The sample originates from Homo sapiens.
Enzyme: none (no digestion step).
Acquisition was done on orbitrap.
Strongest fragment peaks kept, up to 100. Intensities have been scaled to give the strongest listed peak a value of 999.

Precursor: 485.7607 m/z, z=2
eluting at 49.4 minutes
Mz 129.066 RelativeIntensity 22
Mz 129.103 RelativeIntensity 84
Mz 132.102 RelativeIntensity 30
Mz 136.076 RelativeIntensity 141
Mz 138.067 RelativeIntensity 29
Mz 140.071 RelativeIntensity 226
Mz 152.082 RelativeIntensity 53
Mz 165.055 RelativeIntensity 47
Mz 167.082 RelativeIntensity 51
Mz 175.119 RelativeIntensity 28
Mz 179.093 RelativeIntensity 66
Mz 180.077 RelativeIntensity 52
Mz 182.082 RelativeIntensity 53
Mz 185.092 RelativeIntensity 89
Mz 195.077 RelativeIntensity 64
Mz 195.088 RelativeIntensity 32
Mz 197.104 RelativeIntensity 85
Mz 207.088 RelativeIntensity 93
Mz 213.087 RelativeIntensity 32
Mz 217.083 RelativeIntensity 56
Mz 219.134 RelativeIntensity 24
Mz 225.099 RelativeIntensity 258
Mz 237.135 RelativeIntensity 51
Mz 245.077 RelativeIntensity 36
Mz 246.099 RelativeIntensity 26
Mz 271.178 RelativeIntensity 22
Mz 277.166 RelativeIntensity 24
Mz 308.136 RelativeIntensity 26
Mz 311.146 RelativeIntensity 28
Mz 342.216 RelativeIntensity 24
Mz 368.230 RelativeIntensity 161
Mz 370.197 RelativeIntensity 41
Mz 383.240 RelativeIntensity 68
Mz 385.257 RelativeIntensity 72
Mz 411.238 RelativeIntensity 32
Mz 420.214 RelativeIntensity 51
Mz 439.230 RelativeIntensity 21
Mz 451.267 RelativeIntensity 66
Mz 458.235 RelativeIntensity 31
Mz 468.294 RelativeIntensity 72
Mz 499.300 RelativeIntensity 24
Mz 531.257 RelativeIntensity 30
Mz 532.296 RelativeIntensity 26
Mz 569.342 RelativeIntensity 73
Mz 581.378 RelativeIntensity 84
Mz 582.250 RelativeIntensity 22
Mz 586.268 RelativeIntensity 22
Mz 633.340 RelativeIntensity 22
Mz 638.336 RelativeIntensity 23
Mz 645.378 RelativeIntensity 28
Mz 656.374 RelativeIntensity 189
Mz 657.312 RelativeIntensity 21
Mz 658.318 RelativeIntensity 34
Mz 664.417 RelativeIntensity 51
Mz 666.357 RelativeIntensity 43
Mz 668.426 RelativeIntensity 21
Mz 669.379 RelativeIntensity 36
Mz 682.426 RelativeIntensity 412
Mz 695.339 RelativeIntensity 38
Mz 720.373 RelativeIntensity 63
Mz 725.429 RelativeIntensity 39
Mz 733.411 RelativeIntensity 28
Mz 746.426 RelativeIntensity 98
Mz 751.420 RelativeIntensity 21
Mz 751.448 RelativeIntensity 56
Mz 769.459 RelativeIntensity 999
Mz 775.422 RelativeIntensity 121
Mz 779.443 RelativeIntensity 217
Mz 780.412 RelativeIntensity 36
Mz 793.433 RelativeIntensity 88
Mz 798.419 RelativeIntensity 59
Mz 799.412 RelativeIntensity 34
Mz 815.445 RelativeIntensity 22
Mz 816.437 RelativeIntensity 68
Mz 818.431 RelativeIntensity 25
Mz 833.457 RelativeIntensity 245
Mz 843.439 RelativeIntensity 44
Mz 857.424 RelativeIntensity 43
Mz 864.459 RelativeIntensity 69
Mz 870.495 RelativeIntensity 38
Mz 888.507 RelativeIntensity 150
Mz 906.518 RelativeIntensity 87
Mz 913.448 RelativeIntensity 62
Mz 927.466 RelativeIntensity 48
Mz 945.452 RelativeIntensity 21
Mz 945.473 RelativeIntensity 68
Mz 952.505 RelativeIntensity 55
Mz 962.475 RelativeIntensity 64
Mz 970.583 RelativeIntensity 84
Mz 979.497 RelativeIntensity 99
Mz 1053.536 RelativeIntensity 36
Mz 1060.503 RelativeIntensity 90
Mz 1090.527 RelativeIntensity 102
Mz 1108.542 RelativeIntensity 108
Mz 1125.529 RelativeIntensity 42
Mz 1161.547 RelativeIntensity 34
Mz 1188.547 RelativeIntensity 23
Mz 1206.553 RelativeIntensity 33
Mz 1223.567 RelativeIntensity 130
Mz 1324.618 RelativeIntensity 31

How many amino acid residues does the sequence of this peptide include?
Number of residues: 8.

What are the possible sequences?
HSTIM[+15.9949]PRL, very strong

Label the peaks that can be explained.
y1: 132.102
a2: 197.104
b2-H2O: 207.088
b2: 225.099
y2-NH3: 271.178
b3-H2O: 308.136
y3-NH3: 368.230
y3: 385.257
a4: 411.238
b7 2+: 420.214
b4: 439.230
y4-CH4SO: 468.294
y4: 532.296
y5-CH4SO: 581.378
b5: 586.268
y5: 645.378
y6-CH4SO: 682.426
y6: 746.426
y7-CH4SO: 769.459
b7-CH4SO: 775.422
y7-H2O: 815.445
y7-NH3: 816.437
y7: 833.457

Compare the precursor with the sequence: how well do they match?
Since the calculated m/z is 485.7606, the error works out to +0.3 ppm.

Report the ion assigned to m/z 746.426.
m/z 746.426 corresponds to y6, i.e. the last 6 residues (TIMPRL), charge 1+.

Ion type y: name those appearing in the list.
y1, y3, y4, y5, y6 and y7.

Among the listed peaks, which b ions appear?
b2, b4, b5 and b7.